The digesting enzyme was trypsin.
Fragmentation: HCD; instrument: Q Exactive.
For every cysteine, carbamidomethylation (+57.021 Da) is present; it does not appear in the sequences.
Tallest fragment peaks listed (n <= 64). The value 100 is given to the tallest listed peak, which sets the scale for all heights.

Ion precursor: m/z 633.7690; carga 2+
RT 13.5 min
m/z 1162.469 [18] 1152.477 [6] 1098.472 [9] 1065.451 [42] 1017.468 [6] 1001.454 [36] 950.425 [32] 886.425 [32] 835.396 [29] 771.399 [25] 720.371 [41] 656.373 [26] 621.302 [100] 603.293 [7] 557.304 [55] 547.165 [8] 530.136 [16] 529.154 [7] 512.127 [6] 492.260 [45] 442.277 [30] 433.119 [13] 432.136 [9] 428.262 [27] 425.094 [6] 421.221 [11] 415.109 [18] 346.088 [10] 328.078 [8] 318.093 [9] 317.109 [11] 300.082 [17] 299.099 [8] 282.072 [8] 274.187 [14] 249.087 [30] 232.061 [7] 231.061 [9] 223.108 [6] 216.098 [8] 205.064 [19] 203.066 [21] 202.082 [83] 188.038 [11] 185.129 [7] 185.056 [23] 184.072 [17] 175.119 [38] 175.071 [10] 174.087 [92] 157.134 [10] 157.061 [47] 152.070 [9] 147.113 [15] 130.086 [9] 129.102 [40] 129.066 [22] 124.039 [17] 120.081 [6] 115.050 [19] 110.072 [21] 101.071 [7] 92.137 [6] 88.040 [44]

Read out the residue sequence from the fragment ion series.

A neutral mass of 1265.523 Da follows from the precursor at m/z 633.7690 with charge 2+.

y series, C-terminal residue first, counted from water plus a proton (19.018):
y1 175.119: +156.101 = R
y2 274.187: +99.068 = V
y3 421.221: +147.034 = M(+15.99)
y4 492.260: +71.039 = A
y5 621.302: +129.042 = E
y6 720.371: +99.069 = V
y7 835.396: +115.025 = D
y8 950.425: +115.029 = D
y9 1065.451: +115.026 = D
y10 1152.477: +87.026 = S
From the last y ion to the whole peptide (MH+): 114.05 = N

b ladder from the N-terminus, baseline proton = 1.007:
b2 202.082: +201.075 = possibly N + S
b3 317.109: +115.027 = D
b4 432.136: +115.027 = D
b5 547.165: +115.029 = D

Matched peptide: NSDDDVEAM(+15.99)VR. Calculated mass: 1265.519 Da.

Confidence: very high, 99%
Peak labels: y5+ at 621.302, a2+ at 174.087, b2+ at 202.082, y5-CH4SO+ at 557.304, y4+ at 492.260, immonium D at 88.040, y9+ at 1065.451, y6+ at 720.371, y1+ at 175.119, y9-CH4SO+ at 1001.454, y8-CH4SO+ at 886.425, y8+ at 950.425, y7+ at 835.396, y4-CH4SO+ at 428.262, y6-CH4SO+ at 656.373, y7-CH4SO+ at 771.399, b2-NH3+ at 185.056, internal SD at 203.066, b4-NH3+ at 415.109, b3-NH3+ at 300.082, b2-H2O+ at 184.072, b5-NH3+ at 530.136, y2+ at 274.187, internal SDDD at 433.119, b3+ at 317.109, y3+ at 421.221, internal SD-CO at 175.071, internal DDD at 346.088, internal SDD at 318.093, b4+ at 432.136, internal DD at 231.061, b5+ at 547.165, b3-H2O+ at 299.099, b5-H2O+ at 529.154, y5-H2O+ at 603.293, y10+ at 1152.477